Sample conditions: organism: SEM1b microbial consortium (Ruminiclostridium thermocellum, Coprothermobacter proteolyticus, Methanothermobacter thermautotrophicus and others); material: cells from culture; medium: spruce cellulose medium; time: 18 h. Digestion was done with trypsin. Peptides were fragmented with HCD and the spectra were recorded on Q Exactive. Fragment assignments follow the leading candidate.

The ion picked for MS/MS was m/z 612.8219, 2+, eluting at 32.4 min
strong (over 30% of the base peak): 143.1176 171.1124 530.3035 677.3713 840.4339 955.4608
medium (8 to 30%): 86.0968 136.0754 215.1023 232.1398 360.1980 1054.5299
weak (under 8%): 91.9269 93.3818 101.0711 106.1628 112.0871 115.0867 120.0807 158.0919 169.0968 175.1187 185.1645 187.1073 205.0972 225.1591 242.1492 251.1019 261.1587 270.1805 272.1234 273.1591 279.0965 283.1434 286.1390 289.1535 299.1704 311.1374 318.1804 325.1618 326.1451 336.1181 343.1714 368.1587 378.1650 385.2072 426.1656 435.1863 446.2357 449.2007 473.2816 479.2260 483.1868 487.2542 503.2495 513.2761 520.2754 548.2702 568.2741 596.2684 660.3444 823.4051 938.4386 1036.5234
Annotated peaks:
86.0968 imm L/I
101.0711 imm Q
112.0871 imm R-17
120.0807 imm F
136.0754 imm Y
143.1176 a2
158.0919 y1-17
171.1124 b2
175.1187 y1
187.1073 internal VD-28
205.0972 internal FG
215.1023 internal VD
232.1398 y2
242.1492 internal LQ
251.1019 internal DY-28
270.1805 b3
279.0965 internal DY
283.1434 internal YF-28
299.1704 internal GLQ
311.1374 internal YF
318.1804 internal FGL
343.1714 y3-17
360.1980 y3
368.1587 internal YFG
378.1650 internal VDY
385.2072 b4
426.1656 internal DYF
446.2357 internal FGLQ
473.2816 y4
483.1868 internal DYFG
513.2761 y5-17
520.2754 a5
530.3035 y5
548.2702 b5
660.3444 y6-17
677.3713 y6
823.4051 y7-17
840.4339 y7
938.4386 y8-17
955.4608 y8
1036.5234 y9-18
1054.5299 y9
Rank 1: GIVDYFGLQGR
ID confidence: 0.99
Other candidates: none in contention
Elemental formula: C56H85N15O16
Theoretical neutral mass: 1223.6299 Da
Mass error: -0.5 ppm
Matched intensity: 91%
Bonds covered: 9 of 10
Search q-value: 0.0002
Protein match: 8-amino-7-oxononanoate synthase (COPRO5265_1289, B5Y9Z4)
Residues: 219-229
Taxon: Coprothermobacter proteolyticus
Precursor neutral mass: 1223.629 Da